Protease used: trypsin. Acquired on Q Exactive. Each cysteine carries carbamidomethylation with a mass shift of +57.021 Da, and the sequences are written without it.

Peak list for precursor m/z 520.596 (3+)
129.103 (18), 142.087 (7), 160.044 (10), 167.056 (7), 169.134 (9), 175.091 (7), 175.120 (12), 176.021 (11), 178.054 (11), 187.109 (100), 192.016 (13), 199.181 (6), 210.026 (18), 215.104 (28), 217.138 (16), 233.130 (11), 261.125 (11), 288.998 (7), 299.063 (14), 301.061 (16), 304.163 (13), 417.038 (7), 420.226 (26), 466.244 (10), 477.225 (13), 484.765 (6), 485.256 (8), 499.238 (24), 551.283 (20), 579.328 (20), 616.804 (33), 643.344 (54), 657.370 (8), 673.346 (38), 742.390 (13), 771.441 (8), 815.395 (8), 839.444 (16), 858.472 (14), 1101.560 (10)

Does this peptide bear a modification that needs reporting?
Negative.

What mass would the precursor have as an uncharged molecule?
It is 1558.766 Da, since (m/z − 1.00728) × 3 gives that value.

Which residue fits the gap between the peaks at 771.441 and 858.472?
The distance between the peaks is 87.031, which fits the residue mass of serine (S), 87.032.

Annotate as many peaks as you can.
y1 = 175.120, y2 = 304.163, y5 = 643.344, y6 = 771.441, y7 = 858.472, y9 = 1101.560, y9(2+) = 551.283, y10(2+) = 616.804, y11(2+) = 673.346, b2 = 215.104, y8-H2O(2+) = 484.765, y8-NH3(2+) = 485.256, b9-NH3(2+) = 499.238, a2 = 187.109

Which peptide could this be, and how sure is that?
DVIMDQSKPIEER
Confidence: 99%
Probable co-eluting peptide: MAPYIYGAR [z=2] - y4 = 466.244, y5 = 579.328, y6 = 742.390, y7 = 839.444